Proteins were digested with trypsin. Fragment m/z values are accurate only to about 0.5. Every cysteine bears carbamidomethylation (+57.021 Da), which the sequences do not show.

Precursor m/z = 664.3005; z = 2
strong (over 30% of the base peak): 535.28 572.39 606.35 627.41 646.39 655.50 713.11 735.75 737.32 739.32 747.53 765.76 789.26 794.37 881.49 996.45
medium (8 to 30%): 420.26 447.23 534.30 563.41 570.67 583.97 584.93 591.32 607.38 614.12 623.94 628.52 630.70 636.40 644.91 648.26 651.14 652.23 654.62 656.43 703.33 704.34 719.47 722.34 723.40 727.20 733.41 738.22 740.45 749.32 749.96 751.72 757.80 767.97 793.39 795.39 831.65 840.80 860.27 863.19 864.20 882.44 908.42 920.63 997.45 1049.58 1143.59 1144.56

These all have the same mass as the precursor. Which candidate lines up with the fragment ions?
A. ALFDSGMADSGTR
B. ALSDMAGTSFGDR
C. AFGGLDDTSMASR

A

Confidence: firm, 99%
Fragment ions:
* 420.26 = y4
* 447.23 = b4
* 534.30 = b5
* 535.28 = y5
* 572.39 = y11 2+
* 591.32 = b6
* 606.35 = y6
* 607.38 = y6 isotope
* 655.50 = prec-H2O 2+
* 722.34 = b7
* 723.40 = b7 isotope
* 737.32 = y7
* 738.22 = y7 isotope
* 793.39 = b8
* 794.37 = y8
* 795.39 = y8 isotope
* 881.49 = y9
* 882.44 = y9 isotope
* 908.42 = b9
* 996.45 = y10
* 997.45 = y10 isotope
* 1143.59 = y11
* 1144.56 = y11 isotope